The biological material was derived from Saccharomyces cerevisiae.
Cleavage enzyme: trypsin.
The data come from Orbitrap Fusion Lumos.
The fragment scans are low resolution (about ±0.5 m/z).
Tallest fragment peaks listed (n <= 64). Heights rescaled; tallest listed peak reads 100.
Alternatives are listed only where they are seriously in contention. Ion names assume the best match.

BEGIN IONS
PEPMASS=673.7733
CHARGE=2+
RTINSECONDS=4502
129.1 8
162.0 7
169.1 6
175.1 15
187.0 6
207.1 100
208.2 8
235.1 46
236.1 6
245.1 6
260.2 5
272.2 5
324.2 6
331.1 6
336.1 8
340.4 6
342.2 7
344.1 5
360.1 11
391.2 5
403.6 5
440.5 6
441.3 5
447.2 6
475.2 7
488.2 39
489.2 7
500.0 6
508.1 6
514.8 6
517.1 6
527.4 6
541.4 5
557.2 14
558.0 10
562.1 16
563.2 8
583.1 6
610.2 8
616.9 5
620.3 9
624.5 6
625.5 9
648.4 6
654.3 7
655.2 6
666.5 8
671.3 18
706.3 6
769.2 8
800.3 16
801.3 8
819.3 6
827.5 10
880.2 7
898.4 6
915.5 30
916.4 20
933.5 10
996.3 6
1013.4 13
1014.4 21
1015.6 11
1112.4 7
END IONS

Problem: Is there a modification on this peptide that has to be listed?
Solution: Yes, the peptide has phosphorylation on S7.

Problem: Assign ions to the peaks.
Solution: 175.1 = y1; 391.2 = y3; 488.2 = y4; 769.2 = y6; 898.4 = y7; 1013.4 = y8; 1112.4 = y9; 235.1 = b2; 272.2 = y2-18; 557.2 = y5-98; 671.3 = y6-98; 800.3 = y7-98; 880.2 = y7-18; 915.5 = y8-98; 996.3 = y8-17; 1014.4 = y9-98; 207.1 = a2; 489.2 = y4 13C; 801.3 = y7-98 13C; 916.4 = y8-98 13C; 1015.6 = y9-98 13C

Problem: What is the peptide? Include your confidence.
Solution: SFVDENS(+79.97)PTDR
Confidence: 0.99